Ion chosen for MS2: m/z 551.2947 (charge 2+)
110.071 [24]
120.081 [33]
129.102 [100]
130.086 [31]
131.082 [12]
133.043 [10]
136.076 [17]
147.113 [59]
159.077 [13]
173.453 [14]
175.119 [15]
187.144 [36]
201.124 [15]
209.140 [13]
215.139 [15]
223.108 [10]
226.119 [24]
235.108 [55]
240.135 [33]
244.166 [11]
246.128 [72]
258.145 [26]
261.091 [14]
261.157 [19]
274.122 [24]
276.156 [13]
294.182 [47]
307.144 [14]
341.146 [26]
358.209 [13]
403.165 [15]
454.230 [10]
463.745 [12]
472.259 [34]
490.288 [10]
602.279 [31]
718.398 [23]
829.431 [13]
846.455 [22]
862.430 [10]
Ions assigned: 147.11 [y1], 276.16 [y2], 490.29 [y4], 718.40 [y6], 846.46 [y7], 472.26 [y8^2], 159.08 [b2], 129.10 [y1-18], 130.09 [y1-17], 258.15 [y2-18], 829.43 [y7-17], 463.75 [y8-17^2], 131.08 [a2], 341.15 [int PQD], 454.23 [int PQDI]
Best hit: ASPQDITLEK (prob. 0.99)
Modifications: none
Calculated monoisotopic mass: 1100.5714 Da
Mass error: +3.2 ppm
Explained intensity: 41%
Protein: Uncharacterized protein (HMPREF0397_1153, D5RD68)
Taxon: Fusobacterium nucleatum

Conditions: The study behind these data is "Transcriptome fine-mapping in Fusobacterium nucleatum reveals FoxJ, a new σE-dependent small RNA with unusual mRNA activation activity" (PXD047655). The biological material was derived from Fusobacterium nucleatum subsp. nucleatum ATCC 23726. Enzyme used for proteolysis: trypsin. The peptide ions were fragmented by HCD; the mass spectrometer was Orbitrap Fusion.